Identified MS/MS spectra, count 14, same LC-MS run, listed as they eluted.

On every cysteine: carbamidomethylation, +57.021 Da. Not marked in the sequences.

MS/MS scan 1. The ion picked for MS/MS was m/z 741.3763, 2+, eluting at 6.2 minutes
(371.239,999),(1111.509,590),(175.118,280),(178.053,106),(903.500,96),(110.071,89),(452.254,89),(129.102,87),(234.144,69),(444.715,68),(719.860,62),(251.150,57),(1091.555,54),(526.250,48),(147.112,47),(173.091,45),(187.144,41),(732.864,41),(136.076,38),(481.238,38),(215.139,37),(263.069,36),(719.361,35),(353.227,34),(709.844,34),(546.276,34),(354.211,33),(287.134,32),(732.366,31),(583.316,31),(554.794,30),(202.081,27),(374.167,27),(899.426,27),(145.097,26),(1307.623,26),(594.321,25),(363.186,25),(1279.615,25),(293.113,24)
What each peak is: a2+ = 145.097 | b2+ = 173.091 | y1+ = 175.118 | int. NS = 202.081 | b3+ = 287.134 | y3-H2O+ = 353.227 | y3-NH3+ = 354.211 | y3+ = 371.239 | b4+ = 374.167 | y11-NH3++ = 546.276 | y11++ = 554.794 | y5+ = 583.316 | precursor-H2O++ = 732.366 | precursor-NH3++ = 732.864 | b10+ = 899.426 | y11-NH3+ = 1091.555 | b12+ = 1111.509 | b14+ = 1307.623
Putative peptide: TANSPGSGARPDPVR, 0.90
Modifications: none
Calculated mass: 1480.7383 Da
Intensity explained: 67%
Measured neutral mass: 1480.738 Da

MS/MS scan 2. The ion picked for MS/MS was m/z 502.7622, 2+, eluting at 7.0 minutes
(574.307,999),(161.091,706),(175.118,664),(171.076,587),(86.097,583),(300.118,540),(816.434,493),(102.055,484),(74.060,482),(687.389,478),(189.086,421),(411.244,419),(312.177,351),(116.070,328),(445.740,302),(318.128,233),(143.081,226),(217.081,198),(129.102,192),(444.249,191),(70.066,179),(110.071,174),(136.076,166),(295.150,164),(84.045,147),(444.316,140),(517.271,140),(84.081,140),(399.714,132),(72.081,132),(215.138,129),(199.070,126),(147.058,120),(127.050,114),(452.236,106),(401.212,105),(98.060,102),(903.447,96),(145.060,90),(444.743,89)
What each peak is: Imm-V = 72.081 | a1+ = 74.060 | Imm-E-H2O = 84.045 | Imm-L/I = 86.097 | Imm-E = 102.055 | Imm-H = 110.071 | Imm-Y = 136.076 | a2+ = 161.091 | b2-H2O+ = 171.076 | y1+ = 175.118 | b2+ = 189.086 | int. SE-H2O = 199.070 | int. SE = 217.081 | y2-NH3+ = 295.150 | b3-H2O+ = 300.118 | y2+ = 312.177 | b3+ = 318.128 | y6-H2O++ = 399.714 | y3+ = 411.244 | y7++ = 452.236 | y4+ = 574.307 | y5+ = 687.389 | y6+ = 816.434
Putative peptide: TSEIYVHR, 0.99
Modifications: none
Calculated mass: 1003.5087 Da
Intensity explained: 77%
Measured neutral mass: 1003.510 Da

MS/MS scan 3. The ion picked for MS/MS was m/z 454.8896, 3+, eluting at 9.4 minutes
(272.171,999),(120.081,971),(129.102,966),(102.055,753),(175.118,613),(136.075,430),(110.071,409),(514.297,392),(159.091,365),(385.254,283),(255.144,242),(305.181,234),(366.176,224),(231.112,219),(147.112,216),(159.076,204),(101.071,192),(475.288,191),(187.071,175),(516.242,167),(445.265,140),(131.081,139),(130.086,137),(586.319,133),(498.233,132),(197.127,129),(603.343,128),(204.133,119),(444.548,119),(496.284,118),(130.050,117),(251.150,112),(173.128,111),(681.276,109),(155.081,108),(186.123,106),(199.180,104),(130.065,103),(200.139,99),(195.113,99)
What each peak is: a1+ = 102.055 | Imm-F = 120.081 | int. EG-CO = 159.076 | y1+ = 175.118 | int. EG = 187.071 | y2-NH3+ = 255.144 | y2+ = 272.171 | y3+ = 385.254 | y4-H2O+ = 496.284 | y4+ = 514.297 | b4-H2O+ = 516.242
Putative peptide: EFKEEGEEIPR, 0.90
Modifications: none
Calculated mass: 1361.6463 Da
Intensity explained: 46%
Measured neutral mass: 1361.647 Da

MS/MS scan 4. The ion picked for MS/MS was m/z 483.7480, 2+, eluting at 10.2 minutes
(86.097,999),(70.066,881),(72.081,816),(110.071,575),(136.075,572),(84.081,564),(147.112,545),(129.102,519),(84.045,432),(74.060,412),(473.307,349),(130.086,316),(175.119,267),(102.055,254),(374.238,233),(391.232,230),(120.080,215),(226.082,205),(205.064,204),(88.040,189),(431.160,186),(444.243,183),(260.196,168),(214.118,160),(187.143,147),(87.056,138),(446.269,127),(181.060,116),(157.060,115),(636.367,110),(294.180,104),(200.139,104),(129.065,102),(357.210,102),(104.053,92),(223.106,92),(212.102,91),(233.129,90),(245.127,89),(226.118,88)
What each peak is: Imm-V = 72.081 | Imm-E-H2O = 84.045 | Imm-K-NH3 = 84.081 | Imm-L/I = 86.097 | Imm-N = 87.056 | a1+ = 102.055 | y1-H2O+ = 129.102 | y1-NH3+ = 130.086 | Imm-Y = 136.075 | y1+ = 147.112 | int. VN = 214.118 | b2-H2O+ = 226.082 | y2+ = 260.196 | y3-NH3+ = 357.210 | y3+ = 374.238 | y4+ = 473.307 | y5+ = 636.367
Putative peptide: ENSYVNLK, 0.99
Modifications: none
Calculated mass: 965.4818 Da
Intensity explained: 58%
Measured neutral mass: 965.481 Da

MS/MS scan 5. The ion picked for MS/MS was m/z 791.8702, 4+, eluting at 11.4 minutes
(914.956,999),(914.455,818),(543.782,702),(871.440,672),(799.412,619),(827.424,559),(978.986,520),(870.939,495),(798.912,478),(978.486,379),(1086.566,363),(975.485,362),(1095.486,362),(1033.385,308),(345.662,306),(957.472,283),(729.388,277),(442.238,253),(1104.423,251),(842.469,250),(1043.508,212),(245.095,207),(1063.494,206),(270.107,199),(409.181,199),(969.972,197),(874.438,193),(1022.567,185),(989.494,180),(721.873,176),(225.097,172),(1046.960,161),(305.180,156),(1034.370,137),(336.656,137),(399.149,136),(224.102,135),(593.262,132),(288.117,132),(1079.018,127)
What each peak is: y3+ = 305.180 | b7-H2O++ = 336.656 | b7++ = 345.662 | b4+ = 409.181 | y4+ = 442.238 | y10++ = 543.782 | b6+ = 593.262 | y7+ = 729.388 | y8+ = 842.469 | b9+ = 874.438 | b10-H2O+ = 957.472 | b10+ = 975.485 | y9+ = 989.494 | y20++ = 1046.960 | y21-CH4SO++ = 1063.494 | y21++ = 1095.486
Putative peptide: SPHSPSPIATPPSQSSSCSDAPM[Oxidation]LSTVHSAK, 0.90
Modifications: oxidation on M23
Calculated mass: 3163.4550 Da
Intensity explained: 33%
Measured neutral mass: 3163.452 Da

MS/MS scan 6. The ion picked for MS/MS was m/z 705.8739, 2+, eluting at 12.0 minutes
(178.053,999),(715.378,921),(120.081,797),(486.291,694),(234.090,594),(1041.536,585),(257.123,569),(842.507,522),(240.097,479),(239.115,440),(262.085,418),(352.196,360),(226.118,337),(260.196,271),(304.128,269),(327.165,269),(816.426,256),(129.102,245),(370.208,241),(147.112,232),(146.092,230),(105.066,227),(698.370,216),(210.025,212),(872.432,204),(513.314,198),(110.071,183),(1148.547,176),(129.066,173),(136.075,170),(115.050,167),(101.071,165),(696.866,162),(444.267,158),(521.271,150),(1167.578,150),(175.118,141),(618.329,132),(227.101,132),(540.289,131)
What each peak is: a1+ = 101.071 | y1-H2O+ = 129.102 | Imm-Y = 136.075 | y1+ = 147.112 | b2-H2O+ = 239.115 | b2-NH3+ = 240.097 | b2+ = 257.123 | b3-H2O+ = 352.196 | b3+ = 370.208 | y8++ = 521.271 | precursor-H2O++ = 696.866 | y8+ = 1041.536
Putative peptide: QQLQLM[Oxidation]QSKYK, 0.90
Modifications: oxidation on M6
Calculated mass: 1409.7337 Da
Intensity explained: 29%
Measured neutral mass: 1409.733 Da

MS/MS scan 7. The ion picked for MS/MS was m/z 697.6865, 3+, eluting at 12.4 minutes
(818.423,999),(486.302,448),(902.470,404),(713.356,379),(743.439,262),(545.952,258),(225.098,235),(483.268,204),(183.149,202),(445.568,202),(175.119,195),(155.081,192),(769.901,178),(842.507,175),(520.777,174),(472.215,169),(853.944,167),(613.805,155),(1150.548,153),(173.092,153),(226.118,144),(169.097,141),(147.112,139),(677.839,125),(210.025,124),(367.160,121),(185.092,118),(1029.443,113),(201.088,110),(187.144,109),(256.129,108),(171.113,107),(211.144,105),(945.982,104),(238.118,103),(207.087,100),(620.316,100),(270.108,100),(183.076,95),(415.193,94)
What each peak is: int. PG = 155.081 | int. PA = 169.097 | a2+ = 173.092 | y1+ = 175.119 | b2-H2O+ = 183.076 | int. PL-CO = 183.149 | int. SP = 185.092 | b2+ = 201.088 | int. PL = 211.144 | int. ASP-H2O = 238.118 | int. ASP = 256.129 | b3-H2O+ = 270.108 | b4-H2O+ = 367.160 | y4+ = 486.302 | y9++ = 520.777 | y11++ = 613.805 | y12++ = 677.839 | y13++ = 713.356 | y14++ = 769.901 | y15++ = 818.423 | y16++ = 853.944 | y17++ = 902.470 | y18++ = 945.982
Putative peptide: EASPAPLAQGEPGREDLPTR, 0.99
Modifications: none
Calculated mass: 2090.0392 Da
Intensity explained: 64%
Measured neutral mass: 2090.038 Da

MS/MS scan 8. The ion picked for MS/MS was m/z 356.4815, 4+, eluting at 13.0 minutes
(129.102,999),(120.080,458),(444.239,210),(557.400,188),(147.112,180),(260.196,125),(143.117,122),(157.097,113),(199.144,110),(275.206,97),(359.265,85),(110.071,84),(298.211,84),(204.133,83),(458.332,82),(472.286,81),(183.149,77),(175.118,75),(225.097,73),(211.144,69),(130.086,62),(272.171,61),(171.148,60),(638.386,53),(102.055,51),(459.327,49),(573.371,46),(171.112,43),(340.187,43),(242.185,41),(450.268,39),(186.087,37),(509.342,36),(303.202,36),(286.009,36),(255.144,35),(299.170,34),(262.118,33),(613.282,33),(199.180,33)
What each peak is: Imm-E = 102.055 | y1-H2O+ = 129.102 | y1-NH3+ = 130.086 | a2+ = 143.117 | y1+ = 147.112 | b2+ = 171.112 | y2+ = 275.206 | b6-NH3++ = 303.202 | y4+ = 459.327 | b5+ = 509.342 | y5+ = 573.371
Putative peptide: LGLKPLEVNAIKK, 0.99
Modifications: none
Calculated mass: 1421.8970 Da
Intensity explained: 40%
Measured neutral mass: 1421.897 Da

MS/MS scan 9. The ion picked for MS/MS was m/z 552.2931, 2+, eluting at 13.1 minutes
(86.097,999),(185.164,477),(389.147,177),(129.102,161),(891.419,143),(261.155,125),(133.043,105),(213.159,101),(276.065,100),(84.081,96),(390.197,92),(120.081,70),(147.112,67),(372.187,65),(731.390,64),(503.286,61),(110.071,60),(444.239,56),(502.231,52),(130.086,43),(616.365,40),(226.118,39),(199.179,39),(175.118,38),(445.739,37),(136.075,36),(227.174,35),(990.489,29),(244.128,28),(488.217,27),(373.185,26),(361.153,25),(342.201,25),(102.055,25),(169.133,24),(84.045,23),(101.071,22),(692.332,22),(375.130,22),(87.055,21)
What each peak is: Imm-E-H2O = 84.045 | Imm-K-NH3 = 84.081 | Imm-L/I = 86.097 | Imm-N = 87.055 | Imm-E = 102.055 | y1-H2O+ = 129.102 | y1-NH3+ = 130.086 | Imm-C(cam) = 133.043 | y1+ = 147.112 | a2+ = 185.164 | int. LI-CO = 199.179 | b2+ = 213.159 | int. LI = 227.174 | y2-NH3+ = 244.128 | y2+ = 261.155 | int. CD = 276.065 | int. DLI = 342.201 | y3-H2O+ = 372.187 | b3+ = 373.185 | int. VCD = 375.130 | int. CDL = 389.147 | y3+ = 390.197 | b4+ = 488.217 | int. CDLI = 502.231 | y4+ = 503.286 | y5+ = 616.365 | y6+ = 731.390 | y7+ = 891.419 | y8+ = 990.489
Putative peptide: IVCDLIENK, 0.99
Modifications: only the fixed ones
Calculated mass: 1102.5692 Da
Intensity explained: 88%
Measured neutral mass: 1102.572 Da

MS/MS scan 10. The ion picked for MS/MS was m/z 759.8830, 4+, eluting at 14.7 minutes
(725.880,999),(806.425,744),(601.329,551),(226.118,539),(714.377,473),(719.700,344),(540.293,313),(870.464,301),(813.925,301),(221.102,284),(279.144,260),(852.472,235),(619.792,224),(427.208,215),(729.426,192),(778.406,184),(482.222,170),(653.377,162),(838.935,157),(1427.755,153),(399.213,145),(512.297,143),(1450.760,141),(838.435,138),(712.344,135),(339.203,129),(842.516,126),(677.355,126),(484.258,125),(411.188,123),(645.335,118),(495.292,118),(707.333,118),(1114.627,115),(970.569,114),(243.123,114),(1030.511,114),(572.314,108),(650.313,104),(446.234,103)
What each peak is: int. PQL = 339.203 | int. PPSE = 411.188 | int. PPSEA = 482.222 | y14+++ = 484.258 | int. PQLGV = 495.292 | y6+ = 572.314 | int. PPEAHL = 645.335 | y13++ = 677.355 | b7+ = 712.344 | y21+++ = 719.700 | y14++ = 725.880 | y8+ = 806.425 | y16++ = 838.435 | y16++ isotope = 838.935 | y20++ = 1030.511 | y14+ = 1450.760
Putative peptide: GCPQLGVPAPPSEAPQPPEAHLPHSAAPAR, 0.90
Modifications: only the fixed ones
Calculated mass: 3035.5036 Da
Intensity explained: 41%
Measured neutral mass: 3035.503 Da

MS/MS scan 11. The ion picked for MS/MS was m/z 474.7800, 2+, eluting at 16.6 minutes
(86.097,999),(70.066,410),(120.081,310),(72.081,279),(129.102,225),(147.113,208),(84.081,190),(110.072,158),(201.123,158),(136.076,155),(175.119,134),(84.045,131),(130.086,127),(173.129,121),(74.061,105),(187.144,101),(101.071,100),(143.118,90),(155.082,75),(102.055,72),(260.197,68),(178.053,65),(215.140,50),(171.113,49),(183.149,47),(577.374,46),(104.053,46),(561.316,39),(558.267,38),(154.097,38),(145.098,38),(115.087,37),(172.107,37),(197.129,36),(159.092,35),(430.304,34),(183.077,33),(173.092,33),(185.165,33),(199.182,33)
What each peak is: Imm-T = 74.061 | Imm-Q-NH3 = 84.045 | Imm-K-NH3 = 84.081 | Imm-L/I = 86.097 | a1+ = 101.071 | Imm-F = 120.081 | y1-H2O+ = 129.102 | y1-NH3+ = 130.086 | int. GL-CO = 143.118 | int. AT-CO = 145.098 | y1+ = 147.113 | int. AT-H2O = 155.082 | int. GL = 171.113 | a2+ = 172.107 | int. AT = 173.092 | b2-NH3+ = 183.077 | y2+ = 260.197 | y4+ = 430.304 | b6-H2O+ = 558.267 | y5+ = 577.374
Putative peptide: QATAFGLLK, 0.99
Modifications: none
Calculated mass: 947.5440 Da
Intensity explained: 59%
Measured neutral mass: 947.545 Da

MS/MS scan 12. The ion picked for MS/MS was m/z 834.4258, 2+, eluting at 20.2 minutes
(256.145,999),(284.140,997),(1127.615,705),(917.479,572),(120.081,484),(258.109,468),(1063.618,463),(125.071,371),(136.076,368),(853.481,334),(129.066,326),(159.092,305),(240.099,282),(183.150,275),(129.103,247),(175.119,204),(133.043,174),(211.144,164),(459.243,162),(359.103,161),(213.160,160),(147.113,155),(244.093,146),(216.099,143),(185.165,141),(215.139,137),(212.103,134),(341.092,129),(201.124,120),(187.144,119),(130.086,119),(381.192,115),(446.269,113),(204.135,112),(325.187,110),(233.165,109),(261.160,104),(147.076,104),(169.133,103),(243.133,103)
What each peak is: y1-H2O+ = 129.103 | y1-NH3+ = 130.086 | y1+ = 147.113 | Imm-W = 159.092 | y2+ = 204.135 | b2-H2O+ = 240.099 | b2+ = 258.109 | int. PVQ = 325.187 | int. PWP = 381.192 | y8++ = 459.243 | y8-CH4SO+ = 853.481 | y8+ = 917.479 | y10-CH4SO+ = 1063.618 | y10+ = 1127.615
Putative peptide: EQPWPLPVQM[Oxidation]ELGK, 0.90
Modifications: oxidation on M10
Calculated mass: 1666.8389 Da
Intensity explained: 39%
Measured neutral mass: 1666.837 Da

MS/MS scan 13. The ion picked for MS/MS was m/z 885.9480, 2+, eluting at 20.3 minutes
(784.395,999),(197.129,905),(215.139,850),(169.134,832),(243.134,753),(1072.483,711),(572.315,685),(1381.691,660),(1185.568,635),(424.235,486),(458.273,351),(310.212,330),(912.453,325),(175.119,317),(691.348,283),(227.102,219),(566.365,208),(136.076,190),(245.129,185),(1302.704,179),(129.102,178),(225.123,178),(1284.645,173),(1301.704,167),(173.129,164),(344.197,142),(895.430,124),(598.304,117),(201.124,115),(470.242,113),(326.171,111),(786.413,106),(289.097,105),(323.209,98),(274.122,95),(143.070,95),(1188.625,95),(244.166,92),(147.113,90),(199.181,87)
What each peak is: int. PV-CO = 169.134 | y1+ = 175.119 | int. PV = 197.129 | a2+ = 215.139 | b2-H2O+ = 225.123 | b2+ = 243.134 | int. FP = 245.129 | int. LC = 274.122 | int. CQ = 289.097 | int. PVL = 310.212 | y3-NH3+ = 344.197 | y4+ = 458.273 | int. PVLC = 470.242 | y5+ = 572.315 | int. PVLCQ = 598.304 | y12++ = 691.348 | y7+ = 784.395 | y8-NH3+ = 895.430 | y8+ = 912.453 | y9+ = 1072.483 | y10+ = 1185.568 | y11+ = 1284.645 | y12+ = 1381.691
Putative peptide: ELFPVLCQPDNPSVR, 0.99
Modifications: only the fixed ones
Calculated mass: 1769.8771 Da
Intensity explained: 79%
Measured neutral mass: 1769.881 Da

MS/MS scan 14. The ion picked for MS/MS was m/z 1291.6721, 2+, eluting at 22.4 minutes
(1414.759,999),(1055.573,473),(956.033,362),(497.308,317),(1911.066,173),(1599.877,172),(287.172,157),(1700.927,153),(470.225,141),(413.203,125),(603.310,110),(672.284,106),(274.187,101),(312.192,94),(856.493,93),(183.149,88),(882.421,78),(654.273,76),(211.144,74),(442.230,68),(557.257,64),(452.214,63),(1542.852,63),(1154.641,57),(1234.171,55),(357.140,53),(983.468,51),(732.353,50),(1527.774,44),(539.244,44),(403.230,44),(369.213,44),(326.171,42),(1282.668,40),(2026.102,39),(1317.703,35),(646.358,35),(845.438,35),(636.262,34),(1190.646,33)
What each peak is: int. PL-CO = 183.149 | int. PL = 211.144 | y2+ = 274.187 | int. TGK = 287.172 | int. PIT = 312.192 | int. DPI = 326.171 | b4+ = 357.140 | int. PITG = 369.213 | y3+ = 403.230 | int. PLSD = 413.203 | a5+ = 442.230 | b5-H2O+ = 452.214 | b5+ = 470.225 | int. PITGK = 497.308 | b6-H2O+ = 539.244 | b6+ = 557.257 | y5+ = 603.310 | b7-H2O+ = 654.273 | b7+ = 672.284 | y6+ = 732.353 | y7+ = 845.438 | b9+ = 882.421 | y17++ = 956.033 | b10+ = 983.468 | y9+ = 1055.573 | y10+ = 1154.641 | y22++ = 1190.646 | precursor-H2O++ = 1282.668 | y11+ = 1317.703 | y12+ = 1414.759 | b15+ = 1527.774 | y13+ = 1542.852 | y14+ = 1599.877 | y15+ = 1700.927 | y17+ = 1911.066 | y18+ = 2026.102
Putative peptide: DSGPLSDPITGKPYVPLLEAEEVR, 0.99
Modifications: none
Calculated mass: 2581.3275 Da
Intensity explained: 96%
Measured neutral mass: 2581.330 Da

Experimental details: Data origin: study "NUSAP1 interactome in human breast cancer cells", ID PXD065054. The sample derives from Homo sapiens. Flag-tagged NUSAP1 was immunoprecipitated from MG132-treated triple-negative breast cancer cells to identify its binding partners. The interactome was used to find transcriptional corepressors that link NUSAP1 to HIF repression. Experimental condition: strain: MDA-MB-231; material: cell lysate; genotype: stable Flag-NUSAP1 expression; health: triple-negative breast cancer; treatment: MG132; dose: 10 µM; time: 6 h; extract: anti-Flag immunoprecipitation. Digestion protease: trypsin. MS instrument: Q Exactive HF | fragmentation: HCD.